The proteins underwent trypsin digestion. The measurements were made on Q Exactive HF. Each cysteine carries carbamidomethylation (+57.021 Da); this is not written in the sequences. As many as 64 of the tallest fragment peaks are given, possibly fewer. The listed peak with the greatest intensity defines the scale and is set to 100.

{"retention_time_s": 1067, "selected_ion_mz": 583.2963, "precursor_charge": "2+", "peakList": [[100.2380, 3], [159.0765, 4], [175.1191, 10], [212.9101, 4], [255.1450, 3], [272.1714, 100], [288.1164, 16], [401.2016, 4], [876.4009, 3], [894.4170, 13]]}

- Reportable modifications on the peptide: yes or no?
  No.

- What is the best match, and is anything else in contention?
    TGEIYSKDPR (99%)

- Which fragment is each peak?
  175.12 = y(1), 272.17 = y(2), 159.08 = b(2), 288.12 = b(3), 401.20 = b(4), 894.42 = b(8), 255.15 = y(2)-NH3, 876.40 = b(8)-H2O

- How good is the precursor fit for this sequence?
  The calculated value is m/z 583.2960, and the resulting error is +0.5 ppm.

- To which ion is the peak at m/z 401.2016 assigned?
  m/z 401.2016 is b(4): the first 4 residues (TGEI), charge 1+.